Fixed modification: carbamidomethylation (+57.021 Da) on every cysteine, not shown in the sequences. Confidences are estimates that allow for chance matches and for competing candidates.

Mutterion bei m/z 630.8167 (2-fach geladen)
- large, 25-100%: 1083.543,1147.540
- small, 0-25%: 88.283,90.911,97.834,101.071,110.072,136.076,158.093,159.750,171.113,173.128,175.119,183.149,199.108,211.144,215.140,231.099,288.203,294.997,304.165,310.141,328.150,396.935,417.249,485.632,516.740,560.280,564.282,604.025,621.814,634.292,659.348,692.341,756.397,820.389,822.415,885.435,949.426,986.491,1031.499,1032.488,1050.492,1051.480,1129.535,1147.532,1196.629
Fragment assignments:
175.12: y1 +R
304.17: y2 +E
417.25: y3 +L
564.28: y4 +M(ox)
692.34: y5 +Q
820.39: y6 +Q
1050.49: y8 +TE
1147.54: y9 +P
211.14: b2 +IP
158.09: y1-NH3
756.40: y6-CH4SO
986.49: y8-CH4SO
1032.49: y8-H2O
516.74: y8-H2O 2+
1083.54: y9-CH4SO
1129.54: y9-H2O
183.15: a2
621.81: prec-H2O 2+
171.11: internal PT-CO
199.11: internal PT
231.10: internal TE
310.14: internal PTE-H2O
328.15: internal PTE
101.07: imm Q
Ranking:
* IPTEQQM(ox)LER (0.99)
Modifications: oxidation on M7; Elemental formula: C52H89N15O19S; Calculated monoisotopic mass: 1259.6180 Da; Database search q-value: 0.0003; Taxon: Pseudomonas aeruginosa

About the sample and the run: The sample was obtained from Pseudomonas aeruginosa BWHPSA046. Recorded for this sample: strain: PAO1; material: total cell lysate; extract: streptavidin enrichment of desthiobiotin-clicked proteins. The digesting enzyme was trypsin. MS used: Q Exactive Plus. Fragment m/z values are singly charged equivalents where a charge could be assigned, and as recorded otherwise.